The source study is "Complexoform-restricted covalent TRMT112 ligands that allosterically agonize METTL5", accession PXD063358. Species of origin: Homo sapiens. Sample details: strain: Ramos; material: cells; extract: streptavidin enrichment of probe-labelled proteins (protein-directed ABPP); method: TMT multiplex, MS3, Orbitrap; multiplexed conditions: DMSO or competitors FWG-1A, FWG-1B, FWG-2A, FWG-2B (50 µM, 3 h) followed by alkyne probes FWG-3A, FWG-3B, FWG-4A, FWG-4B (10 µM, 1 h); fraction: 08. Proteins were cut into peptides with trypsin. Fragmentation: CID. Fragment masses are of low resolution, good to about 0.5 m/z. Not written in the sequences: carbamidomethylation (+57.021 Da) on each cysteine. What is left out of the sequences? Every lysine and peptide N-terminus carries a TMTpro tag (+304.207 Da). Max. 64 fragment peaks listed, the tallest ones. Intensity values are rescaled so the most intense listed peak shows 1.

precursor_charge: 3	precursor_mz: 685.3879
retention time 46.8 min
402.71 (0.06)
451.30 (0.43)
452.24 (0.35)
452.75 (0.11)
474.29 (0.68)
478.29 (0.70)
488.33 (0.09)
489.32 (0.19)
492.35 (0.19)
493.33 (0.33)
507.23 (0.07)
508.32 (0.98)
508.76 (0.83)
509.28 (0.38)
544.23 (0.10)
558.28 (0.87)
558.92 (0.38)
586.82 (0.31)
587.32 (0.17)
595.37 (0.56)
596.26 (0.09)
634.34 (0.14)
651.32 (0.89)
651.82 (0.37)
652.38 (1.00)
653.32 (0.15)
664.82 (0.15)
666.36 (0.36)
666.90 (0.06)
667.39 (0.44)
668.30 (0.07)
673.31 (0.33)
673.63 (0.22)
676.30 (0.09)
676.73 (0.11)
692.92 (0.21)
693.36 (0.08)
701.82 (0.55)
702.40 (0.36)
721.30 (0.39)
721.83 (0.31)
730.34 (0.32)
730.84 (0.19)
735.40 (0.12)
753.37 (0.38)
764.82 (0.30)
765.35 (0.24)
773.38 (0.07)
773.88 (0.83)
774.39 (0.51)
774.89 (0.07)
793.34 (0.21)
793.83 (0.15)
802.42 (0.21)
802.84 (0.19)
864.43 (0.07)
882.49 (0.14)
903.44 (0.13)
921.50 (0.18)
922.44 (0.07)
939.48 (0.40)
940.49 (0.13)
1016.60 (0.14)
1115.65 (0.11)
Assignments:
* 451.30 = y1
* 508.32 = y2
* 595.37 = y3
* 652.38 = y4
* 753.37 = y5
* 882.49 = y6
* 939.48 = y7
* 402.71 = b4++
* 903.44 = b5
* 452.75 = b5++
* 1016.60 = b6
* 508.76 = b6++
* 1115.65 = b7
* 558.28 = b7++
* 586.82 = b8++
* 651.32 = b9++
* 701.82 = b10++
* 730.34 = b11++
* 773.88 = b12++
* 802.42 = b13++
* 634.34 = y4-H2O
* 735.40 = y5-H2O
* 864.43 = y6-H2O
* 921.50 = y7-H2O
* 692.92 = b10-H2O++
* 765.35 = b12-NH3++ or b12-H2O++
* 596.26 = y3 isotope
* 653.32 = y4 isotope
* 940.49 = y7 isotope
Proposed peptide: HQSFVLVGETGSGK - near certain
Formula: C79[13C]14H150N20[15N]4O27
Calculated monoisotopic mass: 2053.1453 Da
Matched intensity: 55%
Bonds covered: 10 of 13
Source protein: ATP-dependent RNA helicase DHX15 (DHX15, O43143)
Residues whose order the peaks leave open: H1-F4